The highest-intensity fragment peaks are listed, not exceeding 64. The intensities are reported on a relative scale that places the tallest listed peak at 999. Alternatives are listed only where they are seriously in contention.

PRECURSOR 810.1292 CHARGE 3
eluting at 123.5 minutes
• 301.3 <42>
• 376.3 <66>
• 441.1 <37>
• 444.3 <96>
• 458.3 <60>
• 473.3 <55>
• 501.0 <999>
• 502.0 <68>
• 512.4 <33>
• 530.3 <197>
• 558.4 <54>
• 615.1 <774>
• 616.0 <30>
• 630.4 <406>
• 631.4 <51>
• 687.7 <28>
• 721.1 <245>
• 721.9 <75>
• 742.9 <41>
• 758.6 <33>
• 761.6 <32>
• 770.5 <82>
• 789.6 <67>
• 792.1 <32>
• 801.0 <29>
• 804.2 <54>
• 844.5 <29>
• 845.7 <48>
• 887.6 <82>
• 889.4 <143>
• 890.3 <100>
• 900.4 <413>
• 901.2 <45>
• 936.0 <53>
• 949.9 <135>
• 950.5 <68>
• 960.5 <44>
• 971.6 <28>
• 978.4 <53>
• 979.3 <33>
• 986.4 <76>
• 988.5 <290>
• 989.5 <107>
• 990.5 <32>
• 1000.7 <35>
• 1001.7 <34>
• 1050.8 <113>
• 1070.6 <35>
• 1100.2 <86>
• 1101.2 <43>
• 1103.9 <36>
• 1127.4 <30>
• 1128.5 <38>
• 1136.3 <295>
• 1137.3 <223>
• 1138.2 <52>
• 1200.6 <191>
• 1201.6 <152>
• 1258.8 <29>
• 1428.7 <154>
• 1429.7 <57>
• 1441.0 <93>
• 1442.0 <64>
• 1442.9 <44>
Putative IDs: {"[+229.1629]-VEGDMQVPDLDIK[+229.1629]GPK[+229.1629]": "secure"}
Mods: a TMT 6/10/11-plex tag on the N-terminus, a TMT 6/10/11-plex tag on K13 and a TMT 6/10/11-plex tag on K16
Mass error: +0.2 ppm
Matched intensity: 74%
Bond coverage: 12 of 15
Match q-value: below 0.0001
From protein: Neuroblast differentiation-associated protein AHNAK (AHNAK, Q09666)
Residues: 3898-3913
Fragment annotation: 301.3 a1; 376.3 y1; 444.3 y4²⁺; 458.3 b2; 473.3 y2; 501.0 y5²⁺; 512.4 y3-H2O; 530.3 y3; 558.4 y6²⁺; 615.1 y7²⁺; 630.4 b4; 631.4 b4 iso1; 721.1 y9²⁺; 770.5 y10²⁺; 887.6 y4; 889.4 b6; 890.3 b6 iso1; 900.4 y12²⁺; 949.9 b13²⁺; 960.5 a7; 978.4 b14²⁺; 988.5 b7; 989.5 b7 iso1; 1000.7 y5; 1050.8 y15²⁺; 1200.6 b9; 1201.6 b9 iso1; 1428.7 b11; 1429.7 b11 iso1; 1441.0 y9; 1442.0 y9 iso1

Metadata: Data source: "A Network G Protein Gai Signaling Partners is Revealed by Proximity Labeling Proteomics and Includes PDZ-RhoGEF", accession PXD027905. The sample analysed here came from Homo sapiens. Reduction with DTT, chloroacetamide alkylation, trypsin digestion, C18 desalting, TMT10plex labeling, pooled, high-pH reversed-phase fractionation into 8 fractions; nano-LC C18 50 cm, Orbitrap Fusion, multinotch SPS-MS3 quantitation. For digestion, trypsin was used. Precursors were fragmented using CID; instrument: Orbitrap Fusion. The fragment scans are low resolution (about ±0.5 m/z).